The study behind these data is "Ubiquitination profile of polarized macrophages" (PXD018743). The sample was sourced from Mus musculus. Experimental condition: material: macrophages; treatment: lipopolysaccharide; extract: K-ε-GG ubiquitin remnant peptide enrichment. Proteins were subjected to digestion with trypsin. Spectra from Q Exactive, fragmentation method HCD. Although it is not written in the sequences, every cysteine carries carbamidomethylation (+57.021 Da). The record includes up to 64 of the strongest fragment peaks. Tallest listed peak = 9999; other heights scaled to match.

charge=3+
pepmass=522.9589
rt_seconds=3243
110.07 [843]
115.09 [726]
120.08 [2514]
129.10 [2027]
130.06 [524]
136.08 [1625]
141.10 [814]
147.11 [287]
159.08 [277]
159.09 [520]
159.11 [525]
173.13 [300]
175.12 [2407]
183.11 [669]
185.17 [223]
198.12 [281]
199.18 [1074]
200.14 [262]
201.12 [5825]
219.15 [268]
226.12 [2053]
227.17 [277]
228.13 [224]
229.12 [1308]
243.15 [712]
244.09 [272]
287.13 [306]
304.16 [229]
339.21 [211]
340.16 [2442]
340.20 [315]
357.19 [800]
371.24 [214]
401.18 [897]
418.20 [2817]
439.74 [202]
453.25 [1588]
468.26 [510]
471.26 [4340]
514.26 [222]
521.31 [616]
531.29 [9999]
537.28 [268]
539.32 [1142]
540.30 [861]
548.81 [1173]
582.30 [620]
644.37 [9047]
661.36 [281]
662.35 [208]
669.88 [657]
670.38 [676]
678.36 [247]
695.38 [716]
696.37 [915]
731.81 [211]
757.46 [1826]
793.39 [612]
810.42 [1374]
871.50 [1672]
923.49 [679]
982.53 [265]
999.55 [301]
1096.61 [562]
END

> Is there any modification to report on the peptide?
Yes. What should be reported: a diglycine remnant of ubiquitin on K3.

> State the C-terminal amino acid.
R, arginine.

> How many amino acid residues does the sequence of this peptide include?
It has 12 residues.

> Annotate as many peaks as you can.
175.12 y(1) | 198.12 int PQ-CO | 199.18 int LL-CO | 200.14 int NL-CO | 201.12 a(2) | 226.12 int PQ | 227.17 int LL | 228.13 int NL | 229.12 b(2) | 244.09 int NE | 287.13 y(2)-NH3 | 304.16 y(2) | 340.16 int PQN | 340.20 int K(gg)P | 401.18 y(3)-NH3 | 418.20 y(3) | 453.25 b(3)-H2O | 468.26 int K(gg)PQ | 471.26 b(3) | 514.26 y(4)-NH3 | 531.29 y(4) | 540.30 y(9)-NH3++ | 548.81 y(9)++ | 582.30 int K(gg)PQN | 644.37 y(5) | 661.36 y(10)-NH3++ | 669.88 y(10)++ | 670.38 y(10)++ iso1 | 678.36 b(5)-H2O | 696.37 b(5) | 757.46 y(6) | 793.39 b(6)-NH3 | 810.42 b(6) | 871.50 y(7) | 923.49 b(7) | 982.53 y(8)-NH3 | 999.55 y(8) | 1096.61 y(9)

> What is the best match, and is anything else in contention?
1) DLK(gg)PQNLLINER - firm, 99%